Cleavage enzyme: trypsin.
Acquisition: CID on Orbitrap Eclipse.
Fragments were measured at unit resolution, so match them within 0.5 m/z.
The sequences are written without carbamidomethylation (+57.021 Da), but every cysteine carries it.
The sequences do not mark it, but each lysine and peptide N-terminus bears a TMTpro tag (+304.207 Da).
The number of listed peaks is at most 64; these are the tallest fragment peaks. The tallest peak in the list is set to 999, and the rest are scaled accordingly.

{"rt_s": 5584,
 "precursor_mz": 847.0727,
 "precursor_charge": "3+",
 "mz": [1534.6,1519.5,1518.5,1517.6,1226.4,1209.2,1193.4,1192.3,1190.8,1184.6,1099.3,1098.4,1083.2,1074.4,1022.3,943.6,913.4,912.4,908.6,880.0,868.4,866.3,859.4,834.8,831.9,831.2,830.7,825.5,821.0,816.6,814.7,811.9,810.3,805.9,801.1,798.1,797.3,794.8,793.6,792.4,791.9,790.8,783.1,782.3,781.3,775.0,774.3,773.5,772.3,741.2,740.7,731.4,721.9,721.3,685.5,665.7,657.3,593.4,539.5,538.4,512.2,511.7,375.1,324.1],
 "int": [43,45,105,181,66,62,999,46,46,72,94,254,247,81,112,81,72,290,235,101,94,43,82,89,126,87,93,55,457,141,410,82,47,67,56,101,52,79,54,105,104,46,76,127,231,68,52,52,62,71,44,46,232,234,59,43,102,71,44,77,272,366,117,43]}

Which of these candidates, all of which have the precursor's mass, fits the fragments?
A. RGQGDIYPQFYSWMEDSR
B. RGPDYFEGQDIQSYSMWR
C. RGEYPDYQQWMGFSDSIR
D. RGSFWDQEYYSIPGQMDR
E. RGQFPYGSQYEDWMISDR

Choice C, RGEYPDYQQWMGFSDSIR.

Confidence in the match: secure, 99%
What each peak is: 375.1 is y3; 781.3 is y7; 912.4 is y8; 1098.4 is y9; 1226.4 is y10; 1517.6 is y12; 816.6 is y13(2+); 324.1 is b3(2+); 810.3 is b4; 1022.3 is b6; 511.7 is b6(2+); 593.4 is b7(2+); 657.3 is b8(2+); 721.3 is b9(2+); 814.7 is b10(2+); 880.0 is b11(2+); 908.6 is b12(2+); 1083.2 is b15(2+); 792.4 is b4-H2O; 1074.4 is b15-NH3(2+) or b15-H2O(2+); 782.3 is y7 iso1; 793.6 is b4-H2O iso1; 913.4 is y8 iso1; 1099.3 is y9 iso1; 1518.5 is y12 iso1